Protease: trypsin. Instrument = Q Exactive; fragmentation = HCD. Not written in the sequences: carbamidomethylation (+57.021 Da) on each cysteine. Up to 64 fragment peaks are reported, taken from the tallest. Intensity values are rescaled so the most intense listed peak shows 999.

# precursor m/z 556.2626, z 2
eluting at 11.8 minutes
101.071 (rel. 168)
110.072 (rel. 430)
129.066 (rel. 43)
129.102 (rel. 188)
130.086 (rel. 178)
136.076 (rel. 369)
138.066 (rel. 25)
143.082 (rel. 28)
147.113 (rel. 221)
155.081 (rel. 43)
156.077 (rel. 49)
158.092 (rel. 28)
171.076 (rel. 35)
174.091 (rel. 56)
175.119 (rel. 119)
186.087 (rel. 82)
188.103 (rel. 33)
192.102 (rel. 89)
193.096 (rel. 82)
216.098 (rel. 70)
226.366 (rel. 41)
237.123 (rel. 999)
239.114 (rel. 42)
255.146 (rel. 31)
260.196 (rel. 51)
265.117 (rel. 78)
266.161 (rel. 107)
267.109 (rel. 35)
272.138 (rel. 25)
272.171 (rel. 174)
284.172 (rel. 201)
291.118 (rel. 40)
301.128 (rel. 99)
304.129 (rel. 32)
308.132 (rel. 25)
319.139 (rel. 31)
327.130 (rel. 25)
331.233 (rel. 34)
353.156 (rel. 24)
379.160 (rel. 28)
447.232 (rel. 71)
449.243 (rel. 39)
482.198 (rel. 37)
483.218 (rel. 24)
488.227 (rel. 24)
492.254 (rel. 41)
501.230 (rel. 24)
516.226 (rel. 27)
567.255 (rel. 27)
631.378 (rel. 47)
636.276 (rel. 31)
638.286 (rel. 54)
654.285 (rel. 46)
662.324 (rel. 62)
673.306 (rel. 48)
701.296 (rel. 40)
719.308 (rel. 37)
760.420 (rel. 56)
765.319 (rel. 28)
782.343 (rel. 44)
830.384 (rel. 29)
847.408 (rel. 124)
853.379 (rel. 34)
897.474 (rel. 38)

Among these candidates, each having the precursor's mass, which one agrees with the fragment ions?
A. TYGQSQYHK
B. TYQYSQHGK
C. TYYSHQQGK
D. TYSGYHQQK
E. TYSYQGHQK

TYGQSQYHK, candidate A.

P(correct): 0.99
Labelled peaks:
| m/z | ion |
|---|---|
| 101.07 | immonium Q |
| 110.07 | immonium H |
| 129.10 | y1-H2O |
| 130.09 | y1-NH3 |
| 136.08 | immonium Y |
| 147.11 | y1 |
| 158.09 | GQ-CO internal |
| 186.09 | GQ internal |
| 237.12 | a2 |
| 265.12 | b2 |
| 266.16 | y2-H2O |
| 284.17 | y2 |
| 301.13 | YH internal |
| 304.13 | b3-H2O |
| 379.16 | SQY internal |
| 447.23 | y3 |
| 662.32 | y5 |
| 830.38 | y7-NH3 |
| 847.41 | y7 |
Likely co-fragmented peptide: NTHETAQAIK/2 at m/z 556.79, with b2 216.10, y2 260.20, y3 331.23, b3 353.16, b4 482.20, y6 631.38, b6 654.29, y7 760.42, b7 782.34, b8 853.38, y8 897.47